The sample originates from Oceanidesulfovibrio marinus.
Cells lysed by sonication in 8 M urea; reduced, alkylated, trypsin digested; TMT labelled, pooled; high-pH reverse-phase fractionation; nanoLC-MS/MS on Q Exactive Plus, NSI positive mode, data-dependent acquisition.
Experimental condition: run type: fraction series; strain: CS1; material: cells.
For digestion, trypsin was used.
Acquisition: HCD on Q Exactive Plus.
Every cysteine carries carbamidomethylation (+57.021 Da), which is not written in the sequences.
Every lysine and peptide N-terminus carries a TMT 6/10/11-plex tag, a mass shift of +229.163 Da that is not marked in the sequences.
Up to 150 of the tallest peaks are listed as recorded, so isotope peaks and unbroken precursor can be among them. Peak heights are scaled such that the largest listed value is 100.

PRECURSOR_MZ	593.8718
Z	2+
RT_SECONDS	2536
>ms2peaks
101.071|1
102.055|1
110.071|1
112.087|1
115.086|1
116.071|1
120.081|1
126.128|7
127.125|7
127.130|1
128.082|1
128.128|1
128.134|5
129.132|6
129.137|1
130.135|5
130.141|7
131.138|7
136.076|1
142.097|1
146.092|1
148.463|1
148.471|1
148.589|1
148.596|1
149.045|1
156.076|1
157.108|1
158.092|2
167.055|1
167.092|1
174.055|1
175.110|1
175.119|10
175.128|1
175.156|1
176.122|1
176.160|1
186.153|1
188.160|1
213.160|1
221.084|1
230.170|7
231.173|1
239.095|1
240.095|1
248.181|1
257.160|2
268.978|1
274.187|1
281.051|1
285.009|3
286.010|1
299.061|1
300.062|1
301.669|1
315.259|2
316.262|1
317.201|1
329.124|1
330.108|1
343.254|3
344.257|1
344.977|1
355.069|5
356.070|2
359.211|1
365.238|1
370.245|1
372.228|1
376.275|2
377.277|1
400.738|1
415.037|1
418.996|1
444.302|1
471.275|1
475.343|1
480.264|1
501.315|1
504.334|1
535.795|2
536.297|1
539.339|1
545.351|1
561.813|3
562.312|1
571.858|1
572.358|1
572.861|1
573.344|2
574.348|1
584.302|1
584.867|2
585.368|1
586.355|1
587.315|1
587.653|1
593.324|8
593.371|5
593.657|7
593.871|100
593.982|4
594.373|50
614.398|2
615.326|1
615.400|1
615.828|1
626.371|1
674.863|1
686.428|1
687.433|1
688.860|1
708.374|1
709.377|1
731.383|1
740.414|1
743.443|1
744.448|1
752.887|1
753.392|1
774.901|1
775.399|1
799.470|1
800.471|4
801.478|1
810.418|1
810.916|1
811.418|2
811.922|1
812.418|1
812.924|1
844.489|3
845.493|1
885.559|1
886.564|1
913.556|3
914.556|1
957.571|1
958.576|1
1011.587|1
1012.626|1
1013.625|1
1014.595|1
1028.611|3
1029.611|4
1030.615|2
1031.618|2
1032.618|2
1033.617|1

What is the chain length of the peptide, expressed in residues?
Residue count: 9.

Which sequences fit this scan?
LTELGGLVR
Confidence in the match: high, 99%

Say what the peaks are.
E immonium 102.055, R-NH3 immonium 112.087, reporter ion 126.128, reporter ion 127.125, reporter ion 127.130, reporter ion 128.128, reporter ion 128.134, reporter ion 129.132, reporter ion 129.137, reporter ion 130.135, reporter ion 130.141, reporter ion 131.138, y1-H2O 157.108, y1-NH3 158.092, y1 175.119, y1 isotope 176.122, cleaved tag 230.170, cleaved tag isotope 231.173, y2-NH3 257.160, y2 274.187, a1 315.259, a1 isotope 316.262, b1 343.254, b1 isotope 344.257, y3-NH3 370.245, y7 2+ 372.228, b2 444.302, y5 501.315, a3 545.351, b3 573.344, b3 isotope 574.348, p-H2O 2+ 584.867, p-H2O 2+ isotope 585.368, p 2+ 593.871, p 2+ isotope 594.373, y6 614.398, y6 isotope 615.400, b4 686.428, b4 isotope 687.433, b5 743.443, b5 isotope 744.448, b6 800.471, b6 isotope 801.478, y8 844.489, y8 isotope 845.493, a7 885.559, a7 isotope 886.564, b7 913.556, b7 isotope 914.556, b8 1012.626, b8 isotope 1013.625

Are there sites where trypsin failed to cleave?
Zero missed sites.